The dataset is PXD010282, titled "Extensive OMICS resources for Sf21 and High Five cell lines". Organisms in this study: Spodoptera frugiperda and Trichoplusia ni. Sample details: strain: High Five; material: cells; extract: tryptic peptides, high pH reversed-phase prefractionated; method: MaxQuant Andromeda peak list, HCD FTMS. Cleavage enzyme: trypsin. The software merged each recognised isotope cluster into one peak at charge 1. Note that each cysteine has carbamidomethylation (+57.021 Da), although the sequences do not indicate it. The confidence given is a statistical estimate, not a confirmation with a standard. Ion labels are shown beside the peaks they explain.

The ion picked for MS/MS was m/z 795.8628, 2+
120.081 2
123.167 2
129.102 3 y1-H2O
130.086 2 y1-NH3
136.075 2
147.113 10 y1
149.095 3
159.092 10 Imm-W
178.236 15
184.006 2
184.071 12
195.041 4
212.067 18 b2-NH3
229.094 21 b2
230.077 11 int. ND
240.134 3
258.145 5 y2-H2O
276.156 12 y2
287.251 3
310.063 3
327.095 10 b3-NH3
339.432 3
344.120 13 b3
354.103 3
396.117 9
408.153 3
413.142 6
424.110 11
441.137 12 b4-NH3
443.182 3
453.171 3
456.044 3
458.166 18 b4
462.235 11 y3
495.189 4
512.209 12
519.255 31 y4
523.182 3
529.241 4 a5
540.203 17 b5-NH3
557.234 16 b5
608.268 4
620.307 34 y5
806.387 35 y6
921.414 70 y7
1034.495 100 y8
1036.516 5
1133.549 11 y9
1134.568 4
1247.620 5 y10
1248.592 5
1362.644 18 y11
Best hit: NNDNVIDWTGWEK
Conf.: confident
Elemental formula: C70H99N19O24
Monoisotopic mass: 1589.7110 Da
Precursor error: +0.0 ppm
Share of listed intensity explained: 79%
Cleavages seen: 11 of 12
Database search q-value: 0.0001
Source protein: NADPH:adrenodoxin oxidoreductase, mitochondrial (LOC113492602, A0A7E5VCB2)
Residues: 426-438
Observed mass: 1589.711 Da
Order not shown by the fragments: none